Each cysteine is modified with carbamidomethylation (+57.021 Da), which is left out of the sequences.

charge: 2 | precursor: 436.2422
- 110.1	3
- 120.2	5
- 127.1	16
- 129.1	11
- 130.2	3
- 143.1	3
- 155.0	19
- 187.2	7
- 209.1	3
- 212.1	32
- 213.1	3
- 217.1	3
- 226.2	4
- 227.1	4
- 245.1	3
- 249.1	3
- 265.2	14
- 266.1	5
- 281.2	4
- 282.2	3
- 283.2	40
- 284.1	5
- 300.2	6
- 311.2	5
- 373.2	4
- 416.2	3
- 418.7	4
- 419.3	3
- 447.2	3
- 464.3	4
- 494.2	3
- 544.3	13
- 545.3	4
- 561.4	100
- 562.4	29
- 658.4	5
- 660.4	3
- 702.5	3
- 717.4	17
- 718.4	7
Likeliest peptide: GPGVPFQR[+14.0157] (90%)
Modified residues: methylation on R8; Precursor error: -1.5 ppm; Share of listed intensity explained: 75%; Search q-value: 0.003; Protein: Galectin-7 (LGALS7, P47929); Taxon: Homo sapiens; Order not shown by the fragments: G1-P2, F6-R8
Fragment annotation: Imm-F at 120.2; a2 at 127.1; b2 at 155.0; b3 at 212.1; y4^2 at 281.2; a4 at 283.2; y2-NH3 at 300.2; b4 at 311.2; y3-NH3 at 447.2; y3 at 464.3; y4-NH3 at 544.3; y4-NH3 13C at 545.3; y4 at 561.4; y4 13C at 562.4; y5 at 660.4; y6 at 717.4; y6 13C at 718.4

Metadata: The sample analysed here came from Homo sapiens. Pilot clinical proteomics study testing whether proteins measured in residual ThinPrep cervical cytology samples (notably MCM3 and EVPL) can discriminate women with no lesion (NILM), ASC-US and low-grade lesion or worse (≥LSIL). These runs are the label-free DDA shotgun analyses of individual patient ThinPrep samples, measured in monthly batches on two Orbitrap instruments; targeted PRM was used for quantification. Sample conditions: material: cervical cytology cells (ThinPrep liquid-based sample); method: Orbitrap Fusion, DDA. The proteins had been digested by trypsin. The fragment scans are low resolution (about ±0.5 m/z).